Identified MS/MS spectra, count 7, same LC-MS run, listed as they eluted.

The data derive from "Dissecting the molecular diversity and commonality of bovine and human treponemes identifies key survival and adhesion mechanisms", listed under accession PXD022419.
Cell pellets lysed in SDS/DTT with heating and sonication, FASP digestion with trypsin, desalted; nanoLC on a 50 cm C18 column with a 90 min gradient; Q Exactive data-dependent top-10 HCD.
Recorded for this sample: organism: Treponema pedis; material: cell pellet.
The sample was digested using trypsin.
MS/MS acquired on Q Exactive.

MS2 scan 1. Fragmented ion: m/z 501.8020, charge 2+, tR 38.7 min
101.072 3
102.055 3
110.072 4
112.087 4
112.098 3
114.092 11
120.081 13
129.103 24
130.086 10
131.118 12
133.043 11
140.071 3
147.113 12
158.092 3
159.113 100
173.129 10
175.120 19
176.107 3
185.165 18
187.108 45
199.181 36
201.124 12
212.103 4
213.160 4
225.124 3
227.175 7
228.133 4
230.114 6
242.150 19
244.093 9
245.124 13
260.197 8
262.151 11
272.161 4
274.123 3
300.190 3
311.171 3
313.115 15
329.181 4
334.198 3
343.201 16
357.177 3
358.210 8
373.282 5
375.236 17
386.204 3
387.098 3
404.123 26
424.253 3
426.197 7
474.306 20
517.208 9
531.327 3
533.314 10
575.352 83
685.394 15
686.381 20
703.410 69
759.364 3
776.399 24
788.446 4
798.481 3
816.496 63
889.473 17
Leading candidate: SVIQTVISR
Estimated confidence: 0.99
Mods: none; Elemental formula: C43H79N13O14
Peaks accounted for:
mz,ion
159.113,a2
575.352,y5
703.410,y6
816.496,y7
187.108,b2
474.306,y4
686.381,y6-NH3
242.150,int IQ
175.120,y1
185.165,int VI-CO
375.236,y3
343.201,y6-H2O²⁺
685.394,y6-H2O
245.124,y2-NH3
201.124,int TV
262.151,y2
173.129,int TV-CO
358.210,y3-NH3
230.114,int QT
213.160,int VI
212.103,int QT-H2O
329.181,int QTV
112.087,imm(R-NH3)
798.481,y7-H2O
101.072,imm(Q)
300.190,b3
158.092,y1-NH3
311.171,int QTV-H2O

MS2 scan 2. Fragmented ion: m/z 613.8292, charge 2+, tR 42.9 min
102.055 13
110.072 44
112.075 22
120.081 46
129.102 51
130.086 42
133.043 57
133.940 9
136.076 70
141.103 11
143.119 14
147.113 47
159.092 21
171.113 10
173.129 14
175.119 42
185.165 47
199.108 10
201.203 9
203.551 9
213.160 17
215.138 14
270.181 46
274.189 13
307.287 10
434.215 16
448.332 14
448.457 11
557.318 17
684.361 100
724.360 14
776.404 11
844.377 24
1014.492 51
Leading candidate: VLGLC[+57.0215]PHFQR
Estimated confidence: 0.98
Mods: carbamidomethylation on C5; Elemental formula: C55H87N17O13S
Peaks accounted for:
mz,ion
684.361,y5
133.043,imm(C(cam))
1014.492,y8
185.165,a2
270.181,b3
120.081,imm(F)
110.072,imm(H)
175.119,y1
213.160,b2
143.119,int LG-CO
171.113,int LG

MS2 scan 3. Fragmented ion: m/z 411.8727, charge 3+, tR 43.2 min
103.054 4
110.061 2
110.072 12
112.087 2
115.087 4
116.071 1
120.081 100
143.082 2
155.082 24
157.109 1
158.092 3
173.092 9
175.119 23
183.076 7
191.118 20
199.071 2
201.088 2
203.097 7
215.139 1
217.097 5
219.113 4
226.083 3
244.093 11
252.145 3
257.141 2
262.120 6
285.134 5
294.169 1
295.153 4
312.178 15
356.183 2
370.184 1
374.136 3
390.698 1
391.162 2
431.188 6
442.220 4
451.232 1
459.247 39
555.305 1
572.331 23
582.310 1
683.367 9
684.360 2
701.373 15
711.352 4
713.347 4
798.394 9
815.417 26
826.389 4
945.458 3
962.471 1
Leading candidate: EAAFNELFHR
Estimated confidence: 0.99
Mods: none; Elemental formula: C56H80N16O16
Peaks accounted for:
mz,ion
120.081,imm(F)
459.247,y3
815.417,y6
175.119,y1
572.331,y4
191.118,int AF-CO
701.373,y5
312.178,y2
110.072,imm(H)
244.093,int NE
683.367,y5-H2O
798.394,y6-NH3
173.092,a2
183.076,b2-H2O
262.120,int FN
285.134,int FH
295.153,y2-NH3
442.220,y3-NH3
219.113,int AF
115.087,int AA-CO
945.458,y7-NH3
158.092,y1-NH3
226.083,int NE-H2O
201.088,b2
391.162,int FNE
112.087,imm(R-NH3)
257.141,int FH-CO
143.082,int AA
157.109,y1-H2O
294.169,y2-H2O
555.305,y4-NH3

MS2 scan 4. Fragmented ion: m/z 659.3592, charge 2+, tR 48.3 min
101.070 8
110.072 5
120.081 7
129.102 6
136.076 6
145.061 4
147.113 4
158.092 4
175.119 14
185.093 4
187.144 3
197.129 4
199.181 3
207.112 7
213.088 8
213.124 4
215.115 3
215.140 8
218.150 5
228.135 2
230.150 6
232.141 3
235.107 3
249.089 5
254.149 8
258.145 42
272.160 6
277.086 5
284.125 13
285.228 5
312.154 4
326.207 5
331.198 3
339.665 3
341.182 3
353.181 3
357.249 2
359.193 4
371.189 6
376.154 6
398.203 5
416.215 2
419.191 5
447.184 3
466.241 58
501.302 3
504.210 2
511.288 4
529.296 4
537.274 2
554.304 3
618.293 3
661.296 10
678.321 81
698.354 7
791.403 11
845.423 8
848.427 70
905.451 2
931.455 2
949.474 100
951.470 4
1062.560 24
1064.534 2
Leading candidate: M[+15.9949]EVQLQELIAK
Estimated confidence: 0.90
Mods: oxidation on M1; Elemental formula: C57H100N14O19S
Peaks accounted for:
mz,ion
213.088,b2-CH4SO
101.070,imm(Q)
129.102,y1-H2O
376.154,b3
277.086,b2
249.089,a2
218.150,y2
147.113,y1
312.154,b3-CH4SO
504.210,b4

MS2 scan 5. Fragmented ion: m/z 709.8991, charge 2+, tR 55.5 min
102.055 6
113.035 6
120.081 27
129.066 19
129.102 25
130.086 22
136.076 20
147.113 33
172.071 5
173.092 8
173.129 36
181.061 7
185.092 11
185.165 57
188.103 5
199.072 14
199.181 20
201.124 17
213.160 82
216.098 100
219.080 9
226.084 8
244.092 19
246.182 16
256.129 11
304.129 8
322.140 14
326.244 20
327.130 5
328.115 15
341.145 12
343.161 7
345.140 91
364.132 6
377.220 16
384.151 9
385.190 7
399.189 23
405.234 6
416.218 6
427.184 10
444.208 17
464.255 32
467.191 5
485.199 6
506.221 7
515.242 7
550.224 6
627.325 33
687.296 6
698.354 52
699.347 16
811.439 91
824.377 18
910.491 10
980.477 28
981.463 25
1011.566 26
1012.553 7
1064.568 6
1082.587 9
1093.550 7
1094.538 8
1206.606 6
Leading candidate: IVLIGVSFNAEEK
Estimated confidence: 0.90
Mods: none; Elemental formula: C65H107N15O20
Peaks accounted for:
mz,ion
213.160,b2
185.165,a2
147.113,y1
980.477,y9
120.081,imm(F)
129.102,y1-H2O
130.086,y1-NH3
326.244,b3
824.377,y7
1093.550,y10
102.055,imm(E)
Probable second peptide in the scan: TNEVAGDGTTTATVLAYSMVK, charge 3, m/z 710.35; its peaks: b2 216.098, y2 246.182, b3 345.140, y3 377.220, b4 444.208, y4 464.255, b7 687.296, y6 698.354, y7 811.439, y10 1082.587

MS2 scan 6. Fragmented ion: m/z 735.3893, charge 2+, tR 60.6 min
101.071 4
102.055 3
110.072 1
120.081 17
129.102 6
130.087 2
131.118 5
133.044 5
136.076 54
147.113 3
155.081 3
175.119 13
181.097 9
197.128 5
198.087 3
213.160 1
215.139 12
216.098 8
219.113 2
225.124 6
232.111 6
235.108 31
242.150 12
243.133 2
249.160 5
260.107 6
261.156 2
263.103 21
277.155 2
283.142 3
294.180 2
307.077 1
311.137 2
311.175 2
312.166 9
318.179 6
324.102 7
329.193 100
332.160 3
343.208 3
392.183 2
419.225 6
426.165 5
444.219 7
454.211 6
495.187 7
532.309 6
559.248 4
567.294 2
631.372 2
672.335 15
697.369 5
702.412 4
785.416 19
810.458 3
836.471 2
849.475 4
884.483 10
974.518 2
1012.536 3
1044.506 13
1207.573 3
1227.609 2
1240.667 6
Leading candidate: ELSQYFAVLTGNK
Estimated confidence: 0.99
Mods: none; Elemental formula: C67H104N16O21
Peaks accounted for:
mz,ion
136.076,imm(Y)
120.081,imm(F)
215.139,a2
419.225,y4
129.102,y1-H2O
225.124,b2-H2O
532.309,y5
318.179,y3
702.412,y7
101.071,imm(Q)
849.475,y8
1012.536,y9
147.113,y1
102.055,a1
243.133,b2
631.372,y6
261.156,y2
130.087,y1-NH3
Probable second peptide in the scan: DFYC[+57.0215]VILDDPGR, charge 2, m/z 735.34; its peaks: y1 175.119, b2 263.103, y3 329.193, b3 426.165, y4 444.219, y5 559.248, y7 785.416, y8 884.483, y9 1044.506, y10 1207.573

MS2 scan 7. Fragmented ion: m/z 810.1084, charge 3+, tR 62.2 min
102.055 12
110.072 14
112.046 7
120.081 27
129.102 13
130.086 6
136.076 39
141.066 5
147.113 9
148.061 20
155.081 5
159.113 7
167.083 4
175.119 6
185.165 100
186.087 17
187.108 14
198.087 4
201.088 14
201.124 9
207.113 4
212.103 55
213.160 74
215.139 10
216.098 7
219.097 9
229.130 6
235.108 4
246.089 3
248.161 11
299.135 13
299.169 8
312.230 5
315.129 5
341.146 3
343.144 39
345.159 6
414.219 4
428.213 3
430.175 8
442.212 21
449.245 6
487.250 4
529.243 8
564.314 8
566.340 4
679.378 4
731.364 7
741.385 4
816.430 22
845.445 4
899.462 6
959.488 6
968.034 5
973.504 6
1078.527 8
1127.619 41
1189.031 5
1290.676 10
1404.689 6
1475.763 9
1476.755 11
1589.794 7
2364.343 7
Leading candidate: LVVSPNMVIANYPTLHNFGLTK
Estimated confidence: 0.90
Mods: none; Elemental formula: C112H178N28O30S
Peaks accounted for:
mz,ion
185.165,a2
213.160,b2
212.103,int PN
1127.619,y10
343.144,int PNM
136.076,imm(Y)
120.081,imm(F)
816.430,y7
442.212,int PNMV
186.087,int AN
110.072,imm(H)
187.108,int VS
129.102,y1-H2O
299.135,int SPN
248.161,y2
1476.755,y13 M+1
215.139,int TL
1290.676,y11
201.124,y4-NH3²⁺
147.113,y1
1475.763,y13
299.169,int IAN
564.314,y10²⁺
430.175,int SPNM
159.113,int VS-CO
130.086,y1-NH3
345.159,int NMV
312.230,b3
679.378,y6
246.089,int NM